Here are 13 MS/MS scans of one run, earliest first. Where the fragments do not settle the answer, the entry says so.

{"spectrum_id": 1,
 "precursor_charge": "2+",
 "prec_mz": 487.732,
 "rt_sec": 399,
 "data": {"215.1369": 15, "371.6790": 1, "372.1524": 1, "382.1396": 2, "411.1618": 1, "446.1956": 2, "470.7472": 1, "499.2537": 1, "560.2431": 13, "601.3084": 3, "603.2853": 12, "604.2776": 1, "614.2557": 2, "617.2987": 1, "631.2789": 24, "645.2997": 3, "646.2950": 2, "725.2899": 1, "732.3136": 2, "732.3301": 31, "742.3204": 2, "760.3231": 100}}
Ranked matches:
  DRSSNAEPV (prob. 0.90)
Theoretical neutral mass: 973.4465 Da
Explained intensity: 91%
Measured neutral mass: 973.449 Da
Peak assignments: 760.3231 (b7); 732.3301 (a7); 631.2789 (b6); 215.1369 (y2); 560.2431 (b5); 603.2853 (a6); 742.3204 (b7-H2O); 614.2557 (b6-NH3); 446.1956 (b4); 372.1524 (b7-NH3++)

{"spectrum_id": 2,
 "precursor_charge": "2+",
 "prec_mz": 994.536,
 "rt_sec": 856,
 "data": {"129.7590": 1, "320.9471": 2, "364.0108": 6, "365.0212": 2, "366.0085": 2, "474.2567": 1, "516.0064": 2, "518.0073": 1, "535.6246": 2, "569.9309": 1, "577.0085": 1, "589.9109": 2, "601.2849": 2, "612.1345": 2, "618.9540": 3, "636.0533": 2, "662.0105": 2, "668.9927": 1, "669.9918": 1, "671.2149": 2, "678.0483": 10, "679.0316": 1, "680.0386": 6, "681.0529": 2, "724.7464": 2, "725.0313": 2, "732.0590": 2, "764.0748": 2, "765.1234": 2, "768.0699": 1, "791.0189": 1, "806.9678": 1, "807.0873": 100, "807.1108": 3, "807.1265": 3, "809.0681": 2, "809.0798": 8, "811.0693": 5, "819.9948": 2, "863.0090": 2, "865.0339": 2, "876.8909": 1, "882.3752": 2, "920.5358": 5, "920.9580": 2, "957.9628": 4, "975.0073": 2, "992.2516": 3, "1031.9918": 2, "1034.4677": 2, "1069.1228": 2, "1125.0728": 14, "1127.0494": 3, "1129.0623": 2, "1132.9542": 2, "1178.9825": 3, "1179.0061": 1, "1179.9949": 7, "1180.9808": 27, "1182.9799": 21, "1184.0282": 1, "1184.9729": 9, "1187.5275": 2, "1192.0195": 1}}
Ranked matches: unidentified
Measured neutral mass: 1987.057 Da

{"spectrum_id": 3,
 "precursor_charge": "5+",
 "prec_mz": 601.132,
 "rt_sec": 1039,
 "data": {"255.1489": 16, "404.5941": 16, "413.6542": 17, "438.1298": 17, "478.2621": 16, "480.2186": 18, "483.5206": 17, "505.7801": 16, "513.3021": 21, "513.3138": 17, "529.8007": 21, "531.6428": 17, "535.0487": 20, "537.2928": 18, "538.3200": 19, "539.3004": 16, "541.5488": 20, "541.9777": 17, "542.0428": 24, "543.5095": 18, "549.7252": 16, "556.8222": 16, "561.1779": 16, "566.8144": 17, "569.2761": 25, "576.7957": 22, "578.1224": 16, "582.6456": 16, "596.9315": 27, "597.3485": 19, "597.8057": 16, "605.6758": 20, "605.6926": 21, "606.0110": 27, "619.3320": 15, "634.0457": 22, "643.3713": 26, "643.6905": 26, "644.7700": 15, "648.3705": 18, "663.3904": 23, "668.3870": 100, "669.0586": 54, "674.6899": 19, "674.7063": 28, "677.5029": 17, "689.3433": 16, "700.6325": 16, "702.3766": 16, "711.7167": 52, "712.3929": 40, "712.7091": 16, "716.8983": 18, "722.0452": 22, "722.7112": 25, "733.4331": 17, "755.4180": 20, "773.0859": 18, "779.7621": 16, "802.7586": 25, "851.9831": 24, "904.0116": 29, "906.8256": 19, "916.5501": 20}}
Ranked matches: not identified
Measured neutral mass: 3000.624 Da

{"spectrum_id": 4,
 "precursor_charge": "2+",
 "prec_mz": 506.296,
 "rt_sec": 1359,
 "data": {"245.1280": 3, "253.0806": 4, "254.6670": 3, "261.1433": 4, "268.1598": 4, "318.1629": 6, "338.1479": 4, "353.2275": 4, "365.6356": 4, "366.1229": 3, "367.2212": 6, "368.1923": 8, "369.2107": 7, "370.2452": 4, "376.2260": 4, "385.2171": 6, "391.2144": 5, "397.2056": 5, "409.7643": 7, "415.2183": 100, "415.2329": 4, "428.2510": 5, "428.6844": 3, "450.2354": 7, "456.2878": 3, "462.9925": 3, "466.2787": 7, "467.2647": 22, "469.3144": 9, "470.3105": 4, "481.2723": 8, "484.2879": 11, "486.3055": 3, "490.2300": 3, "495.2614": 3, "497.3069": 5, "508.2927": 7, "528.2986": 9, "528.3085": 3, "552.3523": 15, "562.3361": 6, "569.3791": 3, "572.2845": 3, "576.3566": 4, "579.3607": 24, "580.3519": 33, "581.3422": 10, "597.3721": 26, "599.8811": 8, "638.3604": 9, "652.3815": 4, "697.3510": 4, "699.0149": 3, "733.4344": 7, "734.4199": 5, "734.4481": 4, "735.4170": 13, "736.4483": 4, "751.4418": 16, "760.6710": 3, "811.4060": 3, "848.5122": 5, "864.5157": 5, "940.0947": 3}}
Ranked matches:
  QKQVIPGLE (prob. 0.95)
Theoretical neutral mass: 1010.5760 Da
Explained intensity: 59%
Measured neutral mass: 1010.577 Da
Peak assignments: 415.2183 (y4); 580.3519 (b5-NH3); 597.3721 (b5); 579.3607 (b5-H2O); 467.2647 (b4-NH3); 751.4418 (b7); 484.2879 (b4); 528.2986 (y5); 469.3144 (internal KQVI); 368.1923 (b3-NH3); 733.4344 (b7-H2O); 466.2787 (b4-H2O); 367.2212 (b7-H2O++); 385.2171 (b3); 318.1629 (y3); 734.4199 (b7-NH3); 864.5157 (b8); 397.2056 (y4-H2O); 261.1433 (y2); 376.2260 (b7++); 456.2878 (a4)

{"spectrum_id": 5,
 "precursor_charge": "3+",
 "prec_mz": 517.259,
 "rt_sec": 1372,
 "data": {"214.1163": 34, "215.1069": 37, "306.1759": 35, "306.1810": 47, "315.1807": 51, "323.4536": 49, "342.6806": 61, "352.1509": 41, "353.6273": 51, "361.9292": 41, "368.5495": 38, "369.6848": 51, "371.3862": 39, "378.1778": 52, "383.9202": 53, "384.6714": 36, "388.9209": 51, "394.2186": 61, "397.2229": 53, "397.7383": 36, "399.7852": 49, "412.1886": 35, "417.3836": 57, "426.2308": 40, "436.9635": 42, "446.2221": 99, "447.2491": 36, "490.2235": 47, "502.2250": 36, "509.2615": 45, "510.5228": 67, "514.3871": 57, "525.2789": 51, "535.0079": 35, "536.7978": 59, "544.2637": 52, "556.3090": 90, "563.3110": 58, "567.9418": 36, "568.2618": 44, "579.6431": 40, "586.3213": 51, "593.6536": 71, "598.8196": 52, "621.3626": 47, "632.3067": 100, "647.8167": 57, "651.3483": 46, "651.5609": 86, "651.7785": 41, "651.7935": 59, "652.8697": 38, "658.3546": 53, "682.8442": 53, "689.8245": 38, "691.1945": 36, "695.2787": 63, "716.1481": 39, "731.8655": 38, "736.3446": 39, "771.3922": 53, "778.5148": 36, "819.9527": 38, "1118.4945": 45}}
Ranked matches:
  ANTKQIDFWKPDS (prob. 0.70)
Measured neutral mass: 1548.755 Da
Peak assignments: 632.3067 (y5); 446.2221 (y4); 397.2229 (b4-H2O); 682.8442 (y11++); 771.3922 (b7); 544.2637 (b9-NH3++); 525.2789 (b5-H2O); 1118.4945 (y9-NH3); 215.1069 (y4-NH3++)

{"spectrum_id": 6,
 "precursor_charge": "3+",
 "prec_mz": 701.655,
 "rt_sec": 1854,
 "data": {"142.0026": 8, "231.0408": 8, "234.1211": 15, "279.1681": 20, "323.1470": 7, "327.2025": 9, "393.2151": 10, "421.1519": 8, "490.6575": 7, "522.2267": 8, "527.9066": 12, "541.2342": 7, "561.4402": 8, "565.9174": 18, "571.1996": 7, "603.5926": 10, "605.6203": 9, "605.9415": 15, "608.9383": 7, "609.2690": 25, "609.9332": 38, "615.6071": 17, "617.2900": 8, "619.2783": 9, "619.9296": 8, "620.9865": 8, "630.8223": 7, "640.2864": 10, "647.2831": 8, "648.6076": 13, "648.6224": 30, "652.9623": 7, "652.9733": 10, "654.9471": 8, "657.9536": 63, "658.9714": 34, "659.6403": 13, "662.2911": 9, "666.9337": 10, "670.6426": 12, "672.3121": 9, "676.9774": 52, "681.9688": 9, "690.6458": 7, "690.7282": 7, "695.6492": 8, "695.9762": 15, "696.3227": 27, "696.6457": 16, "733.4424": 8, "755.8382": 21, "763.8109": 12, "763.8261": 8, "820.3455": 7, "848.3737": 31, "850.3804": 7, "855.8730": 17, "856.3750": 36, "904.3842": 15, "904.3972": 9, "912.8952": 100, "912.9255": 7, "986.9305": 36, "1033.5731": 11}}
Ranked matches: unknown
Measured neutral mass: 2101.943 Da

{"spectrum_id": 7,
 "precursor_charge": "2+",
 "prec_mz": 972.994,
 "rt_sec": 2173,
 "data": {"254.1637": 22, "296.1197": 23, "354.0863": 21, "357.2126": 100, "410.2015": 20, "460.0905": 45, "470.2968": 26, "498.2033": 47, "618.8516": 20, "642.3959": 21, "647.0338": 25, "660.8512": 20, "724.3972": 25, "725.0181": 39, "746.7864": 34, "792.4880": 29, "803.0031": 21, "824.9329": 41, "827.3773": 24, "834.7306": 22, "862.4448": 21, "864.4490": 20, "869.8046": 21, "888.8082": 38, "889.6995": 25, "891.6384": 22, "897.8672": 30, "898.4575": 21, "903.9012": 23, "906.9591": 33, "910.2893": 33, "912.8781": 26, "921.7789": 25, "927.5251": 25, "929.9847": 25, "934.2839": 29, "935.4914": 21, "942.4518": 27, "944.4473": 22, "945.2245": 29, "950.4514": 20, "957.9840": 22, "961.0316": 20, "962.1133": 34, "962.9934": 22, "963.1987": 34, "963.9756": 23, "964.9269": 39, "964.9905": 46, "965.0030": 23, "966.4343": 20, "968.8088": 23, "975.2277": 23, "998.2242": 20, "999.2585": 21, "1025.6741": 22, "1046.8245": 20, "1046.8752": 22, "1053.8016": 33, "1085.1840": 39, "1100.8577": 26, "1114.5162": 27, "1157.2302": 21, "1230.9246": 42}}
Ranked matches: no reliable match
Measured neutral mass: 1943.973 Da

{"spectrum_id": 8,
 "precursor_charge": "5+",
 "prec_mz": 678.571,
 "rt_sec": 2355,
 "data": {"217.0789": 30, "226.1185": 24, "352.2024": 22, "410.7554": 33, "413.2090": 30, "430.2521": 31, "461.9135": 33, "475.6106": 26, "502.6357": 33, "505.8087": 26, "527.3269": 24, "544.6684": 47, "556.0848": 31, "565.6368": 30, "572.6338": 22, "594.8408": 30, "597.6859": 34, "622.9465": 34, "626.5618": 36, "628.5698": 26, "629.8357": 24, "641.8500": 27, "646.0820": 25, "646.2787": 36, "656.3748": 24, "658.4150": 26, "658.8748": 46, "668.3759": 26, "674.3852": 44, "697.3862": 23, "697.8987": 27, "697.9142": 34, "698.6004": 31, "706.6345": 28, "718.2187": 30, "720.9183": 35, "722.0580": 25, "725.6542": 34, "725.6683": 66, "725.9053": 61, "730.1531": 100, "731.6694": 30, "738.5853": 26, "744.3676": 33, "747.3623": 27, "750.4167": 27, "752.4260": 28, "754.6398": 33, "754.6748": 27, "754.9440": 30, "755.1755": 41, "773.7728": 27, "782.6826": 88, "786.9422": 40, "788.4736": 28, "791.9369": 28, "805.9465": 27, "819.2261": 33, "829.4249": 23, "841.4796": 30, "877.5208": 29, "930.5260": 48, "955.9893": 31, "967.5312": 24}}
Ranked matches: no reliable match
Measured neutral mass: 3387.819 Da

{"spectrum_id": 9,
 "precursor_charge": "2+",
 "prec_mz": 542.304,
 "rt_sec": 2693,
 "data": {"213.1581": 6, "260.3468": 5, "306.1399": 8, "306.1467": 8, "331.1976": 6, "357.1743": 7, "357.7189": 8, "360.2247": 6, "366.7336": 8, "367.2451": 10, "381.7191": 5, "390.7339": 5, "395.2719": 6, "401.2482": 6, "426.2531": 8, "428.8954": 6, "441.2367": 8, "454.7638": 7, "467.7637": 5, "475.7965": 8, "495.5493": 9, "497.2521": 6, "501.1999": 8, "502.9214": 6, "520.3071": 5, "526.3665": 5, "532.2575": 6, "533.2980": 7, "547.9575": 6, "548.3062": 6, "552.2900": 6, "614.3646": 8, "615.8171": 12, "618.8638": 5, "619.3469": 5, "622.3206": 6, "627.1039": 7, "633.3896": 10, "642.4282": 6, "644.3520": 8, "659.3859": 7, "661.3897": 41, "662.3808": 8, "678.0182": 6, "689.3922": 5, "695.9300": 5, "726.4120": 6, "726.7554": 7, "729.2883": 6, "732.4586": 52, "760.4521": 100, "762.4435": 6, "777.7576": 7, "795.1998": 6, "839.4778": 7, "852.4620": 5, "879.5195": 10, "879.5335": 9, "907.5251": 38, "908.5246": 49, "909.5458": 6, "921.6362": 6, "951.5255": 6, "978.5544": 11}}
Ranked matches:
  MLRFLVFAS (prob. 0.95)
Theoretical neutral mass: 1082.5947 Da
Explained intensity: 45%
Measured neutral mass: 1082.593 Da
Peak assignments: 760.4521 (b6); 732.4586 (a6); 661.3897 (b5); 907.5251 (b7); 978.5544 (b8); 633.3896 (a5); 879.5335 (a7); 644.3520 (b5-NH3); 306.1467 (y3-H2O); 839.4778 (y7); 533.2980 (parent-H2O++); 331.1976 (b5++); 548.3062 (b4); 520.3071 (a4)

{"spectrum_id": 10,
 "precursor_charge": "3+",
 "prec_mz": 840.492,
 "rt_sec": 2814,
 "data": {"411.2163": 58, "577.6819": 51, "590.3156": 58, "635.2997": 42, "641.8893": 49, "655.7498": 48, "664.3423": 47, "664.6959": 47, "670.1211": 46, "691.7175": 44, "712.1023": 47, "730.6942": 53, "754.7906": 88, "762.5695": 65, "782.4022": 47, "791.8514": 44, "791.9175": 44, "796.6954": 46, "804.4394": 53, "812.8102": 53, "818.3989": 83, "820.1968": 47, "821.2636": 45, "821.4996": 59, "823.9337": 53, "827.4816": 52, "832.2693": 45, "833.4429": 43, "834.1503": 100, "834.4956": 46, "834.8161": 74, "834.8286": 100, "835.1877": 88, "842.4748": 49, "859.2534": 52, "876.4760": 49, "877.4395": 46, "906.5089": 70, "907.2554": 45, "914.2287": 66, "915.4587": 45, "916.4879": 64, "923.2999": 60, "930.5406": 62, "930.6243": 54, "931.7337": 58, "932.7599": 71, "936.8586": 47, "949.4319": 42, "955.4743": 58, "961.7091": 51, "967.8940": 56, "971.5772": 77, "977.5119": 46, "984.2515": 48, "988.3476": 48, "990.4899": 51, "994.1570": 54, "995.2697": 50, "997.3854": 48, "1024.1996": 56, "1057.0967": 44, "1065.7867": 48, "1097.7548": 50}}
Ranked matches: unassigned
Measured neutral mass: 2518.454 Da

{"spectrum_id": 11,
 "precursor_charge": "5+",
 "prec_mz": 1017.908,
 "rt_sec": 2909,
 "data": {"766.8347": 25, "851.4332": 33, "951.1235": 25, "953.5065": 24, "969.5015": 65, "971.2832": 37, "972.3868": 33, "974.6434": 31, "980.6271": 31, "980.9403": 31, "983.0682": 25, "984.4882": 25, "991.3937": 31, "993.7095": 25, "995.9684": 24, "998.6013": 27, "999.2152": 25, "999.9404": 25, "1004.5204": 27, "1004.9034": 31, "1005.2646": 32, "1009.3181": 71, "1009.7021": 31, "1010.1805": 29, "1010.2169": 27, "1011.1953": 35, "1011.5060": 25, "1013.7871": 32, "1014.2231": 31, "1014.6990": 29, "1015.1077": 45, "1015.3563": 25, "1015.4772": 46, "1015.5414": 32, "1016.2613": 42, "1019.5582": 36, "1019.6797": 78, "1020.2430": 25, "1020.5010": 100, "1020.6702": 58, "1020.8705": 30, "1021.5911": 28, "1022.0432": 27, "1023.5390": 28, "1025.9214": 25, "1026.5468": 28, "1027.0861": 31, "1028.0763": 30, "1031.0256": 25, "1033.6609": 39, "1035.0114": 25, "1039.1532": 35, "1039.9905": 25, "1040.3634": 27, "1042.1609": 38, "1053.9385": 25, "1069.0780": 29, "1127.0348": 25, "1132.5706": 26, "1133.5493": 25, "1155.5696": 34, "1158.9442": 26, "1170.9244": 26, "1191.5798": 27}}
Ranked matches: unidentified
Measured neutral mass: 5084.504 Da

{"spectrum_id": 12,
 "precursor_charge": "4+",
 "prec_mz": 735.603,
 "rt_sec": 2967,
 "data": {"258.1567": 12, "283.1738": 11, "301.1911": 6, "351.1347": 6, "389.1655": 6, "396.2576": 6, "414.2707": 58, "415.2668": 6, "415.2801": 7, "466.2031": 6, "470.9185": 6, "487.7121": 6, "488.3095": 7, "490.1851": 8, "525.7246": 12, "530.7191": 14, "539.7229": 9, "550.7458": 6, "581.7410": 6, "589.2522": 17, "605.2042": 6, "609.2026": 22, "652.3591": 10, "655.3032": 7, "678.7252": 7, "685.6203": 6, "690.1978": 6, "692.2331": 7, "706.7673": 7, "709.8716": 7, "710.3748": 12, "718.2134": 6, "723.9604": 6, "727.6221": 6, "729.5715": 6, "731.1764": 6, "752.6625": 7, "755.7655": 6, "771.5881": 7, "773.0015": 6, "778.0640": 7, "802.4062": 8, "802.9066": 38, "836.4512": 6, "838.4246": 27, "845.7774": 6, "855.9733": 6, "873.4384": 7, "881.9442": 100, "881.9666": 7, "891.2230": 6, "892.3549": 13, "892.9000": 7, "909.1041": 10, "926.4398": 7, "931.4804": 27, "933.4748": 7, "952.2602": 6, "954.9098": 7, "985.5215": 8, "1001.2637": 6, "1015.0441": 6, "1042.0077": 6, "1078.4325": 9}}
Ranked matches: no reliable match
Measured neutral mass: 2938.383 Da

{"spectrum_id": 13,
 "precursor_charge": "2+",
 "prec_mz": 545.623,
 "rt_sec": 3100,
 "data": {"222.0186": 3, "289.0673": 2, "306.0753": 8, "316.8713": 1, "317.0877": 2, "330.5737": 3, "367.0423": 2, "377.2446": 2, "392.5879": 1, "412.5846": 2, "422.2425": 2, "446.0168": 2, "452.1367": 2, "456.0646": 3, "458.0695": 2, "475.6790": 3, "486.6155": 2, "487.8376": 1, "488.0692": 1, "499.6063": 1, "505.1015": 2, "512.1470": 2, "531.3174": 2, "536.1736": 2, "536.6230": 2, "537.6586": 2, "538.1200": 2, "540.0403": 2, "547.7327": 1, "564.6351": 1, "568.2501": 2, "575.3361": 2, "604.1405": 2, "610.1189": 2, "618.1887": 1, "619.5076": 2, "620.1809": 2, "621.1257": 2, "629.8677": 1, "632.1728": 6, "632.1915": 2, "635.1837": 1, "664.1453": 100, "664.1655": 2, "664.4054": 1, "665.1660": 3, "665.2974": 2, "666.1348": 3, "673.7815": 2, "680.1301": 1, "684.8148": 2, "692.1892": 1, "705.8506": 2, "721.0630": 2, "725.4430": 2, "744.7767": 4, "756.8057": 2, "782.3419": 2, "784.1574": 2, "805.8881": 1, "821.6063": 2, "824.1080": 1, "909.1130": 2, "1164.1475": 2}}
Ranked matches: unidentified
Measured neutral mass: 1089.231 Da

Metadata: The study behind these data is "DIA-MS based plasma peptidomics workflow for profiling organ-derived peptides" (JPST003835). The sample was prepared from Mus musculus. Sample details: material: pancreas; extract: endogenous peptide extract. These peptides were analyzed without prior protease digestion. Note that the instrument was timsTOF HT.